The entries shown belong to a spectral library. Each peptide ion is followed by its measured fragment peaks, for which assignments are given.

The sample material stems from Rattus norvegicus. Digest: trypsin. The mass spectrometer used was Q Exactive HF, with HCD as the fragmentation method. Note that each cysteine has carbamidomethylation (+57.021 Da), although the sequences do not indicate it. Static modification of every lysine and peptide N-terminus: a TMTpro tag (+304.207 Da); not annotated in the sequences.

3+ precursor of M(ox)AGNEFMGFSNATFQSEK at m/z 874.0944
120.081 = 100 immonium F
136.076 = 21
159.092 = 13
175.119 = 12
183.149 = 12
185.165 = 8
186.088 = 8
202.083 = 9
211.052 = 10
211.058 = 25
221.129 = 6
225.098 = 7
230.170 = 40
232.177 = 7
233.181 = 15
279.134 = 15
304.024 = 19
305.214 = 47 intact tag
306.160 = 13
323.225 = 17
348.257 = 8
376.252 = 14
383.193 = 7
388.251 = 6
388.288 = 22
390.303 = 8
394.172 = 7
404.283 = 8
412.201 = 32
418.298 = 22
434.258 = 8
451.320 = 89 y1
452.250 = 14 b1
475.320 = 6
489.335 = 7
517.367 = 7
531.383 = 8
548.372 = 29
561.656 = 8
562.352 = 11 y2-H2O
564.404 = 9
565.364 = 8
568.369 = 13
580.308 = 10 b3
580.362 = 19 y2
624.023 = 7
630.353 = 6 b4-CH4SO
640.395 = 11
667.395 = 27 y3
675.400 = 7
677.416 = 11
694.352 = 10 b4
731.932 = 8
759.397 = 13 b5-CH4SO
778.426 = 9 y4-NH3
795.453 = 9 y4
823.394 = 35 b5
906.463 = 11 b6-CH4SO
942.520 = 9 y5
970.463 = 21 b6
1094.526 = 6 b8-CH4SO
1158.521 = 12 b8
1216.631 = 10
1591.823 = 6
Reliability: very high

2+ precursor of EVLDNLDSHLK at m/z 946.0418
120.081 = 8
136.076 = 10
138.055 = 19
174.153 = 5
174.160 = 11
175.119 = 23
179.170 = 8
212.103 = 5
223.156 = 5 int. HL-CO
225.098 = 7 int. SH
227.103 = 6
230.170 = 62
232.177 = 9
233.180 = 31
251.150 = 5 int. HL
276.167 = 9
304.019 = 15
304.030 = 37
304.230 = 6
305.214 = 54 intact tag
323.225 = 11
376.251 = 6
388.287 = 17
390.302 = 8
402.246 = 16
404.282 = 9
406.262 = 22 a1
418.298 = 17
419.257 = 12
420.241 = 10
434.257 = 89 b1
451.320 = 100 y1
475.320 = 11
505.330 = 19 a2
508.341 = 5
532.341 = 6
533.326 = 40 b2
564.404 = 55 y2
566.326 = 6
580.363 = 9
605.357 = 8
643.410 = 5
646.409 = 19 b3
660.399 = 7
698.609 = 9
701.463 = 23 y3
761.437 = 37 b4
767.367 = 6
776.483 = 15
788.495 = 47 y4
843.455 = 7
847.484 = 8 a5
875.477 = 18 b5
903.522 = 10 y5
960.568 = 8 a6
988.562 = 7 b6
1016.603 = 7 y6
1103.590 = 26 b7
1130.647 = 13 y7
1172.611 = 6 b8-H2O
1190.620 = 10 b8
1299.682 = 7 a9
1327.678 = 8 b9
1729.936 = 5
Reliability: very high

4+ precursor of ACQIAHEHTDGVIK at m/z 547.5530
136.076 = 10
156.077 = 6
175.119 = 23
209.104 = 6 int. AH
221.104 = 6 int. HT-H2O
230.171 = 24
233.181 = 6
239.114 = 8 int. HT
249.099 = 9 int. HE-H2O
267.109 = 14 int. HE
268.645 = 9
277.158 = 5
289.096 = 4 int. CQ
304.028 = 4
305.215 = 20 intact tag
322.241 = 4
323.204 = 5
332.674 = 5
338.146 = 5 int. AHE
348.257 = 4 a1
368.229 = 28
376.252 = 38 b1
386.158 = 6
388.288 = 5
390.304 = 6
393.278 = 13
411.163 = 10 int. HTDG
418.299 = 14
433.273 = 7
445.273 = 7
450.317 = 7
451.320 = 100 y1
489.336 = 10
493.265 = 8 b6++
508.289 = 4 a2
508.342 = 13
536.283 = 25 b2
553.310 = 8
557.786 = 14 b7++
564.405 = 41 y2
605.395 = 15
612.318 = 5
621.318 = 6
626.315 = 7 b8++
636.346 = 8 a3
637.874 = 13
645.402 = 5
664.342 = 39 b3
676.434 = 8
734.353 = 6 b10++
749.431 = 4 a4
762.864 = 7 b11++
777.426 = 14 b4
784.381 = 11
848.463 = 22 b5
897.465 = 5 y13-H2O++
932.502 = 9
933.500 = 14
936.512 = 10
937.515 = 18
937.600 = 5
938.601 = 5
985.523 = 5 b6
1119.621 = 5
Reliability: very high